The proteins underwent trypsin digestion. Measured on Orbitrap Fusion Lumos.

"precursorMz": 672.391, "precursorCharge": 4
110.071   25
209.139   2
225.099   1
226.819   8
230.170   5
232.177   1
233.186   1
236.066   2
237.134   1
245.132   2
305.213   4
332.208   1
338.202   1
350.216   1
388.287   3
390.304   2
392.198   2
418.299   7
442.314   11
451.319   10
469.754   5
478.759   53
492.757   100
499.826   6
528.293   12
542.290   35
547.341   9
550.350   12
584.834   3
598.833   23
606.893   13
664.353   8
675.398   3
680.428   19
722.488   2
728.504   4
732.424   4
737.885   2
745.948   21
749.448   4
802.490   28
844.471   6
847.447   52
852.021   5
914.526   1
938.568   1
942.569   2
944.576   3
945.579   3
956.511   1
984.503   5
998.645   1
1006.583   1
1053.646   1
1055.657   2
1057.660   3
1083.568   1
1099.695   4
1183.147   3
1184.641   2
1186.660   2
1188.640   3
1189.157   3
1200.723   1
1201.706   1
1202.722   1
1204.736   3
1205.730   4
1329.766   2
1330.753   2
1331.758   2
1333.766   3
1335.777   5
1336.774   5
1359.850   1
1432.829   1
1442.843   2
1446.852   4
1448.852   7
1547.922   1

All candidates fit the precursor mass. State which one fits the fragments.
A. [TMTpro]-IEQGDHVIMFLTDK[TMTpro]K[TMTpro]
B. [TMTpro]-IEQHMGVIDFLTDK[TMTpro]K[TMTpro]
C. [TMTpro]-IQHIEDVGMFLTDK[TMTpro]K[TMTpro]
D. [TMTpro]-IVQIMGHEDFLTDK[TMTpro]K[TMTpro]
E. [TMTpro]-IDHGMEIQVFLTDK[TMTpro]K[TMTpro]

[TMTpro]-IEQGDHVIMFLTDK[TMTpro]K[TMTpro], labeled A.

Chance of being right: 0.99
Annotated peaks: 451.319 -> y1, 442.314 -> y2²⁺, 998.645 -> y3, 499.826 -> y3²⁺, 1099.695 -> y4, 550.350 -> y4²⁺, 606.893 -> y5²⁺, 1359.850 -> y6, 680.428 -> y6²⁺, 745.948 -> y7²⁺, 802.490 -> y8²⁺, 852.021 -> y9²⁺, 1006.583 -> y12²⁺, 418.299 -> b1, 547.341 -> b2, 675.398 -> b3, 732.424 -> b4, 847.447 -> b5, 984.503 -> b6, 492.757 -> b6²⁺, 1083.568 -> b7, 542.290 -> b7²⁺, 598.833 -> b8²⁺, 664.353 -> b9²⁺, 737.885 -> b10²⁺, 390.304 -> a1, 956.511 -> a6, 209.139 -> int. HV-CO, 237.134 -> int. HV, 245.132 -> int. IM, 350.216 -> int. HVI, 392.198 -> int. IMF, 110.071 -> H immonium, 305.213 -> cleaved tag